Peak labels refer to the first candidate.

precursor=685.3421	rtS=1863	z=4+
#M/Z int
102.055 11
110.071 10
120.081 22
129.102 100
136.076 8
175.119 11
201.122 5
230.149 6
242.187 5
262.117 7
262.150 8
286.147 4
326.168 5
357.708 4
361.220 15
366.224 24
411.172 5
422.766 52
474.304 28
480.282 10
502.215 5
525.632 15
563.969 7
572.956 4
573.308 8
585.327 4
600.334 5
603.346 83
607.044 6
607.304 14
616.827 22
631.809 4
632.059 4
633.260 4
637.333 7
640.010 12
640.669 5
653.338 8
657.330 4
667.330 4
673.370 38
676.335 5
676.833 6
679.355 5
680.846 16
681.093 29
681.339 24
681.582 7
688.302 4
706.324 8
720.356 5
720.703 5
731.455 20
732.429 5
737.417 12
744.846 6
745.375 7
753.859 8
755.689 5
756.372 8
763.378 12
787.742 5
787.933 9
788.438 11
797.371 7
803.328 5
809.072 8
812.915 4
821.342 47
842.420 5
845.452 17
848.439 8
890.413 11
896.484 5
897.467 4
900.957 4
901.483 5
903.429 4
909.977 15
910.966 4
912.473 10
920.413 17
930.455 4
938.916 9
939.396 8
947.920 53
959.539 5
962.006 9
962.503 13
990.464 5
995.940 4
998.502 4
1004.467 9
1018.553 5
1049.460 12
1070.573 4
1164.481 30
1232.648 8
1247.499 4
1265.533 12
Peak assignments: 175.12 [y1 +R], 262.15 [y2 +S], 361.22 [y3 +V], 474.30 [y4 +L], 603.35 [y5 +E], 366.22 [y6^2 +K], 422.77 [y7^2 +L], 959.54 [y8 +D], 480.28 [y8^2], 573.31 [y10^2 +AD], 1232.65 [y11 +S], 616.83 [y11^2], 673.37 [y12^2 +L], 737.42 [y13^2 +K], 787.93 [y14^2 +T], 525.63 [y14^3], 845.45 [y15^2 +D], 563.97 [y15^3], 909.98 [y16^2 +E], 640.01 [y17^3 +V], 286.15 [b2 +ER], 706.32 [b6], 821.34 [b7 +D], 411.17 [b7^2], 920.41 [b8 +V], 1049.46 [b9 +E], 1164.48 [b10 +D], 1265.53 [b11 +T], 633.26 [b11^2], 753.86 [b13^2 +KL], 797.37 [b14^2 +S], 890.41 [b16^2 +AD], 947.92 [b17^2 +D], 1004.47 [b18^2 +L], 755.69 [b20^3 +KE], 585.33 [y5-H2O], 357.71 [y6-NH3^2], 900.96 [y16-H2O^2], 688.30 [b6-H2O], 803.33 [b7-H2O], 1247.50 [b11-H2O], 744.85 [b13-H2O^2], 938.92 [b17-H2O^2], 939.40 [b17-NH3^2], 995.94 [b18-NH3^2], 102.06 [a1], 680.85 [p-H2O^4], 681.09 [p-NH3^4], 201.12 [internal LS], 230.15 [internal TK], 242.19 [internal KL], 120.08 [immonium F], 681.34 [p-NH3^4 M+1], 788.44 [y14^2 M+1]
Candidate peptides:
1. ERFGSEDVEDTKLSADDLKELVSR (confident, 99%)
PTMs: none | Calculated mass: 2737.3406 Da | Intensity explained: 68% | Backbone bonds with an ion: 18 of 23 | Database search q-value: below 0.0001 | Neutral mass: 2737.339 Da | Residues the ladder does not order: E1-R2, F3-E6, A15-D16

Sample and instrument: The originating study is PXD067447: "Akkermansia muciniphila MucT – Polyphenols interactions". The origin of the sample is Akkermansia muciniphila ATCC BAA-835. Recorded for this sample: strain: MucT (ATCC BAA-835); material: cells; medium: basal medium; treatment: vehicle control; time: 21 h. Proteins were proteolysed with trypsin. Tandem mass spectra were obtained on Orbitrap Exploris 480 by means of HCD fragmentation.